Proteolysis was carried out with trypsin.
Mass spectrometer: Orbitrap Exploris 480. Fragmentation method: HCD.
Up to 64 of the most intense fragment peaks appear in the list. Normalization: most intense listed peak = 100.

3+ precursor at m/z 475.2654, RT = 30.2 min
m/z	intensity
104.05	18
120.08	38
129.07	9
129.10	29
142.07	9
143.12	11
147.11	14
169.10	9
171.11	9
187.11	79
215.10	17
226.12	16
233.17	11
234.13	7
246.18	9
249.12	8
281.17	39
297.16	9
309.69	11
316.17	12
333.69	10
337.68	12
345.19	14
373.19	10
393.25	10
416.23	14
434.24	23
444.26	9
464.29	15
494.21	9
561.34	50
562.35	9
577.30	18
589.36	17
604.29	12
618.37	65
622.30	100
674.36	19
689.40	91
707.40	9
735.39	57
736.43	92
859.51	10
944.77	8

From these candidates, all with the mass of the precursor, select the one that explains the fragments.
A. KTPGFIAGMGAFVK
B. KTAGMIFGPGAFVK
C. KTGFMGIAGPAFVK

Best fit: C
Count the b and y ions that match: 4 for A, 6 for B and 13 for C.

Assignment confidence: 0.99
Fragment ions:
| m/z | ion |
|---|---|
| 104.05 | Imm-M |
| 120.08 | Imm-F |
| 129.07 | internal AG |
| 129.10 | y1-H2O |
| 143.12 | internal GI-CO |
| 147.11 | y1 |
| 169.10 | internal PA |
| 171.11 | internal GI |
| 226.12 | internal AGP |
| 246.18 | y2 |
| 281.17 | y5(2+) |
| 297.16 | internal AGPA |
| 309.69 | y6(2+) |
| 373.19 | internal MGIA |
| 393.25 | y3 |
| 416.23 | b4-H2O |
| 434.24 | b4 |
| 464.29 | y4 |
| 561.34 | y5 |
| 604.29 | b6-H2O |
| 618.37 | y6 |
| 622.30 | b6 |
| 689.40 | y7 |
| 735.39 | b7 |
| 859.51 | y9 |